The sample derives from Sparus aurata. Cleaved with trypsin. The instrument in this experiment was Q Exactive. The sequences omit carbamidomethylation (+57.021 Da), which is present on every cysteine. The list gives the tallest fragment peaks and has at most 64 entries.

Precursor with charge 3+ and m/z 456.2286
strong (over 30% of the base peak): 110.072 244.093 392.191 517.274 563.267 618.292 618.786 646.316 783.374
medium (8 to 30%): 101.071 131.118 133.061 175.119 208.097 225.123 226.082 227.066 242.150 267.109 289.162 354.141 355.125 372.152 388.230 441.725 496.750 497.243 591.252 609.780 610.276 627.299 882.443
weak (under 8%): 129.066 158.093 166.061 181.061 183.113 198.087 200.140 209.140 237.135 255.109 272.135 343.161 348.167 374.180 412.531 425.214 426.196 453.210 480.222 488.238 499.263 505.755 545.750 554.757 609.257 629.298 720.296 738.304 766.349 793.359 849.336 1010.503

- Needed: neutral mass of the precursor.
  Using (m/z − 1.00728) × 3, the mass is 1365.664 Da.

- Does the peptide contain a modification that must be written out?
  The answer is no.

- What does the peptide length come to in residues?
  It contains 11 residues.

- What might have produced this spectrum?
  IQDQVHEEVNR - confident, 99%

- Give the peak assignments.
  - immonium Q, 101.071
- immonium H, 110.072
- y(1)-NH3+, 158.093
- y(1)+, 175.119
- internal-VH-CO, 209.140
- b(2)-NH3+, 225.123
- internal-VH, 237.135
- b(2)+, 242.150
- internal-QD, 244.093
- internal-HE, 267.109
- y(2)-NH3+, 272.135
- y(2)+, 289.162
- internal-DQV, 343.161
- internal-QDQ, 372.152
- y(3)+, 388.230
- y(6)++, 392.191
- y(7)++, 441.725
- internal-DQVH, 480.222
- y(8)-H2O++, 496.750
- y(8)-NH3++, 497.243
- y(4)-H2O+, 499.263
- y(8)++, 505.755
- y(4)+, 517.274
- y(9)-NH3++, 554.757
- y(9)++, 563.267
- y(10)-H2O++, 618.292
- y(10)-NH3++, 618.786
- y(10)++, 627.299
- y(5)+, 646.316
- y(6)-NH3+, 766.349
- y(6)+, 783.374
- y(7)+, 882.443
- y(8)+, 1010.503

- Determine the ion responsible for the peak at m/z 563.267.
  The ion y(9)++ accounts for m/z 563.267: the last 9 residues (DQVHEEVNR), charge 2+.

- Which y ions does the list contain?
  y1, y2, y3, y4, y5, y6, y7, y8, y9 and y10.